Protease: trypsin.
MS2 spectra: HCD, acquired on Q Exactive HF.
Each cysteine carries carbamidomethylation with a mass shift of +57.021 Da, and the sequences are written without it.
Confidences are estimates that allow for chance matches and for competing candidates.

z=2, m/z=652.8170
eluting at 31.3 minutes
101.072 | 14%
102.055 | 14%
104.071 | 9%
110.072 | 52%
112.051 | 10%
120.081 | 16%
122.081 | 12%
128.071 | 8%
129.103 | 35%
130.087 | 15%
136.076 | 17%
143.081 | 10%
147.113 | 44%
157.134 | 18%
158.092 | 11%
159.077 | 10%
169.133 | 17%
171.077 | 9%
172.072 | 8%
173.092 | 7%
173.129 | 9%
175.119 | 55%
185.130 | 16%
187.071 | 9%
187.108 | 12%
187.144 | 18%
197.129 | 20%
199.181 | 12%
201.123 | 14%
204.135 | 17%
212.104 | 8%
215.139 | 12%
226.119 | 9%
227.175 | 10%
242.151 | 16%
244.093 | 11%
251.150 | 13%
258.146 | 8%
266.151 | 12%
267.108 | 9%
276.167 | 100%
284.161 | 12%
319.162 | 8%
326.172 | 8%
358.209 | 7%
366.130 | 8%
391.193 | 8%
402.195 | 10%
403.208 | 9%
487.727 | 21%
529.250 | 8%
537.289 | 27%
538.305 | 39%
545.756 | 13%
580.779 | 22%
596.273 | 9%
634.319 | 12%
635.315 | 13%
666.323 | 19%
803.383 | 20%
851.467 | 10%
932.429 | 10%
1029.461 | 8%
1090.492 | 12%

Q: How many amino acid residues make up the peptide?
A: Residue count: 11.

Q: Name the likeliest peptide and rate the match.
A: LTSAEHFQDTR - near certain

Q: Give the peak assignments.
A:
ion	m/z
y1	175.119
y2	276.167
y3	391.193
y5	666.323
y6	803.383
y6^2	402.195
y7	932.429
y9	1090.492
y9^2	545.756
y10^2	596.273
b2	215.139
b9	1029.461
y1-NH3	158.092
b2-H2O	197.129
b3-H2O	284.161
a2	187.144
imm. Q	101.072
imm. E	102.055
imm. H	110.072
imm. F	120.081